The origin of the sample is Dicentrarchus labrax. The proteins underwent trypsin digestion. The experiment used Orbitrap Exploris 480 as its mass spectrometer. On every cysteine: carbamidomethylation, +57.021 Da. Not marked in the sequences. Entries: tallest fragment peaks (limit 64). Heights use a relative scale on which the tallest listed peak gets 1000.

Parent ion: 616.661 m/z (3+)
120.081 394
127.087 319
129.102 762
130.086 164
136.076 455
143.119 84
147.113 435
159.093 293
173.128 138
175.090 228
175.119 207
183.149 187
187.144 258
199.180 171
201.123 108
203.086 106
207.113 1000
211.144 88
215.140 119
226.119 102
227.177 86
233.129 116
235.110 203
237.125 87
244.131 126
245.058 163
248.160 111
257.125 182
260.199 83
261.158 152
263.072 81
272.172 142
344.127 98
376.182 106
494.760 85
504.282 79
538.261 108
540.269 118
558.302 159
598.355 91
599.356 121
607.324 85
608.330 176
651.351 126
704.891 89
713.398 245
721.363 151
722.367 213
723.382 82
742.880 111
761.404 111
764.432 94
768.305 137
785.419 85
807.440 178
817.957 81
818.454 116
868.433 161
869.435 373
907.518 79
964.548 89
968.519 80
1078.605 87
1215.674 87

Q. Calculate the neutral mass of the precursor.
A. Result 1846.961 Da; calc: (m/z − 1.00728) × 3.

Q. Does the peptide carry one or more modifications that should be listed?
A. None.

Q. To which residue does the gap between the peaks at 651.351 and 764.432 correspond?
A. Spacing 113.081 -> leucine or isoleucine (L/I), residue mass 113.084.

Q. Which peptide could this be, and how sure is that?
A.
#1 SFSTPIHNSLIFKDNK (almost certain)

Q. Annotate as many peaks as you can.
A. 120.081 = imm. F, 129.102 = y(1)-H2O, 130.086 = y(1)-NH3, 147.113 = y(1), 207.113 = a(2), 235.110 = b(2), 244.131 = y(2)-NH3, 261.158 = y(2), 376.182 = y(3), 504.282 = y(4), 608.330 = y(10)^2, 651.351 = y(5), 704.891 = y(12)-NH3^2, 713.398 = y(12)^2, 764.432 = y(6), 785.419 = b(14)-H2O^2, 807.440 = y(14)^2, 964.548 = y(8), 1078.605 = y(9)